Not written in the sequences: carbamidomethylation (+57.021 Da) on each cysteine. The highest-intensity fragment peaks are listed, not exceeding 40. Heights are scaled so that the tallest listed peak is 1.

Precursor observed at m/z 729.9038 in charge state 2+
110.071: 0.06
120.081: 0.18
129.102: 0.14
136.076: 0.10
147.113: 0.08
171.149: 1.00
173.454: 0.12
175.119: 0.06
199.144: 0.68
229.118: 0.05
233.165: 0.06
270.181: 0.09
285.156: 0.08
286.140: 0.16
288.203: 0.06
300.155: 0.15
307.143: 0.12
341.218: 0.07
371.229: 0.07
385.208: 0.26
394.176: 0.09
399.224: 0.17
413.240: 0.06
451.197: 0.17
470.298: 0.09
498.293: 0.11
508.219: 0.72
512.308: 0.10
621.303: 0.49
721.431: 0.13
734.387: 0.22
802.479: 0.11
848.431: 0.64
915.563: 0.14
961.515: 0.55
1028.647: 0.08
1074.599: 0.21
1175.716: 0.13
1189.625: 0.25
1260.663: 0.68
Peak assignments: y(1) +K (147.11) | y(2) +C (307.14) | y(3) +S (394.18) | y(4) +G (451.20) | y(5) +G (508.22) | y(6) +L (621.30) | y(7) +L (734.39) | y(8) +N (848.43) | y(9) +L (961.52) | y(10) +L (1074.60) | y(11) +D (1189.63) | y(12) +A (1260.66) | b(2) +VV (199.14) | b(3) +A (270.18) | b(4) +D (385.21) | b(5) +L (498.29) | y(1)-H2O (129.10) | a(2) (171.15) | a(5) (470.30) | int(DL) (229.12) | int(VAD) (286.14) | int(ADL) (300.16) | int(LLN) (341.22) | int(VADL) (399.22) | int(ADLL) (413.24)
Leading candidate: VVADLLNLLGGSCK
Est. probability: 0.99
Modified residues: only the fixed ones | Molecular formula: C63H111N17O20S | Theoretical neutral mass: 1457.7912 Da | Bonds covered: 12 of 13 | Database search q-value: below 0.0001 | Protein: Acetyl-coenzyme A carboxylase carboxyl transferase subunit beta (accD, A0AA86DXF4) | Protein's organism: Sulfurospirillum multivorans | Precursor neutral mass: 1457.793 Da | Residues the ladder does not order: none

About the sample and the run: Organisms in this study: Sulfurospirillum multivorans and Sulfurospirillum cavolei NBRC 109482. Proteins were proteolysed with trypsin. The peptide ions were fragmented by HCD; the mass spectrometer was Orbitrap Fusion.